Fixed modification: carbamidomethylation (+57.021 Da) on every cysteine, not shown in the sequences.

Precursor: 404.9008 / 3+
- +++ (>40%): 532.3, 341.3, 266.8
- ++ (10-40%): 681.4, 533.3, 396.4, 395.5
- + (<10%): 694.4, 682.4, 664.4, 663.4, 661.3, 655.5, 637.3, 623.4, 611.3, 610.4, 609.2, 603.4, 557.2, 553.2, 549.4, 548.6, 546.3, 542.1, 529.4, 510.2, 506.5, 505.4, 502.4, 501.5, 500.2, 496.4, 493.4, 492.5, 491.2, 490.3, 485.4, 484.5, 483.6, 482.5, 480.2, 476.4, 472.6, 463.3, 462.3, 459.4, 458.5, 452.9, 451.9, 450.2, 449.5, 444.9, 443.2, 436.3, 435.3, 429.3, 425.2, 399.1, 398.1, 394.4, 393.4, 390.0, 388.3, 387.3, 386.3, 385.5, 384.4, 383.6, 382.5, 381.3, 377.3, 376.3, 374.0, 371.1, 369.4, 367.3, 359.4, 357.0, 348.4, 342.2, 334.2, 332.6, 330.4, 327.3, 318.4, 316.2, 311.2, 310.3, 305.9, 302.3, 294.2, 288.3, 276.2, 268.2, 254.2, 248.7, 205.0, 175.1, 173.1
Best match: RPLENAPFIR - near certain, 99%
Modifications: none
Molecular formula: C55H89N17O14
Monoisotopic mass: 1211.6775 Da
Error: +2.5 ppm
Explained intensity: 51%
Bonds covered: 6 of 9
Order not shown by the fragments: R1-P2, F8-R10
Fragment assignments: 435.3 [y3 +FIR], 532.3 [y4 +P], 266.8 [y4^2+], 603.4 [y5 +A], 254.2 [b2 +RP], 367.3 [b3 +L], 496.4 [b4 +E], 610.4 [b5 +N], 681.4 [b6 +A], 341.3 [b6^2+], 436.3 [y3 isotope], 533.3 [y4 isotope], 611.3 [b5 isotope], 682.4 [b6 isotope]

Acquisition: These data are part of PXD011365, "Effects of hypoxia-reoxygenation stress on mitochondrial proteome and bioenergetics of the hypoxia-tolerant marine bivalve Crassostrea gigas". Origin (species): Magallana gigas. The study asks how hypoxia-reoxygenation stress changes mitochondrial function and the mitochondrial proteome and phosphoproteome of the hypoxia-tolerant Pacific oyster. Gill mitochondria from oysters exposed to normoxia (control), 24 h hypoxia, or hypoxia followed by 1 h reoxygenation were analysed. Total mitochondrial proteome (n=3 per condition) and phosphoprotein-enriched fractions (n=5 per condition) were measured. The sample: material: gill mitochondria; extract: phosphoprotein-enriched mitochondrial proteins. The digest was prepared with trypsin. Expect fragment mass errors of up to 0.5 m/z.